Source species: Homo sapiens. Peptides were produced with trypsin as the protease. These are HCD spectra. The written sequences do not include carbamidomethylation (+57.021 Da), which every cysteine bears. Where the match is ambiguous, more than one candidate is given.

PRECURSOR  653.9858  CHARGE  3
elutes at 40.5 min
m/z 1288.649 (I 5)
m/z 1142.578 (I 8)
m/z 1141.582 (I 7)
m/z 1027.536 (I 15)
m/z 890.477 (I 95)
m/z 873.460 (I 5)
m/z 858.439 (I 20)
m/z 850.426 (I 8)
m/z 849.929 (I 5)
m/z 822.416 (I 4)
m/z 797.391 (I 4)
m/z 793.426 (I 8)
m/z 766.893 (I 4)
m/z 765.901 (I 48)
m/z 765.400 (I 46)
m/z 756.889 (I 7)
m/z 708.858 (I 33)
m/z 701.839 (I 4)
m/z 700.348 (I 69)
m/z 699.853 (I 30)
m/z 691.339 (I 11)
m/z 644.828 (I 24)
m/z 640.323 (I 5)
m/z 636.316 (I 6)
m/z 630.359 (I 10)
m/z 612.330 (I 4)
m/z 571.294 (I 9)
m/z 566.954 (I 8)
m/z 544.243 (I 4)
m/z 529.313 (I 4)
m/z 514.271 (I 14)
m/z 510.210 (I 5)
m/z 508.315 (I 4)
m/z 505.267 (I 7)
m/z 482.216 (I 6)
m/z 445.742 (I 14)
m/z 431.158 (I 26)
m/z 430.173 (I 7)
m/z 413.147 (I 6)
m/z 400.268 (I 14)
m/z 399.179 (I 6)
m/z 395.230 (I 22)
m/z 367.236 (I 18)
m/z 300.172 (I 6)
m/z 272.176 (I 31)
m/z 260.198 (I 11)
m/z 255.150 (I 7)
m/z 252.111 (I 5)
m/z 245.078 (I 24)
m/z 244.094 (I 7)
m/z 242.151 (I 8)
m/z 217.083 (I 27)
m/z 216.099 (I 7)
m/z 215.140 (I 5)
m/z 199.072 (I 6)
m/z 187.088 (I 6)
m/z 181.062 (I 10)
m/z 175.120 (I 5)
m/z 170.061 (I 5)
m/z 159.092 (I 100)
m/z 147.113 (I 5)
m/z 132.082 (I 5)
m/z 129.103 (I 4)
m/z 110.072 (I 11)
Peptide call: N[Deamidated]EWIQFNHPYTEKPR, probability 99%
PTMs: deamidation on N1 | Molecular formula: C90H126N24O26 | Calculated monoisotopic mass: 1958.9275 Da | Precursor error: +4.1 ppm | Share of listed intensity explained: 81% | Bonds covered: 13 of 14 | Protein: Kelch domain-containing protein 2 (KLHDC2, Q9Y2U9) | Protein positions: 305-319 | Neutral mass: 1958.936 Da | Order not shown by the fragments: N1-E2
What each peak is:
m/z 1288.649 (I 5) y10
m/z 1142.578 (I 8) y9 iso1
m/z 1141.582 (I 7) y9
m/z 1027.536 (I 15) y8
m/z 890.477 (I 95) y7
m/z 873.460 (I 5) ?
m/z 858.439 (I 20) y13++
m/z 850.426 (I 8) y13-NH3++ iso1
m/z 849.929 (I 5) y13-NH3++
m/z 822.416 (I 4) ?
m/z 797.391 (I 4) ?
m/z 793.426 (I 8) y6
m/z 766.893 (I 4) ?
m/z 765.901 (I 48) y12++ iso1
m/z 765.400 (I 46) y12++
m/z 756.889 (I 7) y12-NH3++
m/z 708.858 (I 33) y11++
m/z 701.839 (I 4) ?
m/z 700.348 (I 69) y11-NH3++
m/z 699.853 (I 30) y11-H2O++
m/z 691.339 (I 11) ?
m/z 644.828 (I 24) y10++
m/z 640.323 (I 5) ?
m/z 636.316 (I 6) y10-NH3++
m/z 630.359 (I 10) y5
m/z 612.330 (I 4) ?
m/z 571.294 (I 9) y9++
m/z 566.954 (I 8) ?
m/z 544.243 (I 4) b4
m/z 529.313 (I 4) y4
m/z 514.271 (I 14) y8++
m/z 510.210 (I 5) ?
m/z 508.315 (I 4) ?
m/z 505.267 (I 7) y8-H2O++
m/z 482.216 (I 6) ?
m/z 445.742 (I 14) y7++
m/z 431.158 (I 26) b3
m/z 430.173 (I 7) ?
m/z 413.147 (I 6) b3-H2O
m/z 400.268 (I 14) y3
m/z 399.179 (I 6) int. FNH
m/z 395.230 (I 22) ?
m/z 367.236 (I 18) ?
m/z 300.172 (I 6) int. WI
m/z 272.176 (I 31) y2
m/z 260.198 (I 11) ?
m/z 255.150 (I 7) y2-NH3
m/z 252.111 (I 5) int. NH
m/z 245.078 (I 24) b2
m/z 244.094 (I 7) ?
m/z 242.151 (I 8) int. IQ
m/z 217.083 (I 27) a2
m/z 216.099 (I 7) ?
m/z 215.140 (I 5) ?
m/z 199.072 (I 6) ?
m/z 187.088 (I 6) ?
m/z 181.062 (I 10) ?
m/z 175.120 (I 5) y1
m/z 170.061 (I 5) ?
m/z 159.092 (I 100) W immonium
m/z 147.113 (I 5) ?
m/z 132.082 (I 5) ?
m/z 129.103 (I 4) ?
m/z 110.072 (I 11) H immonium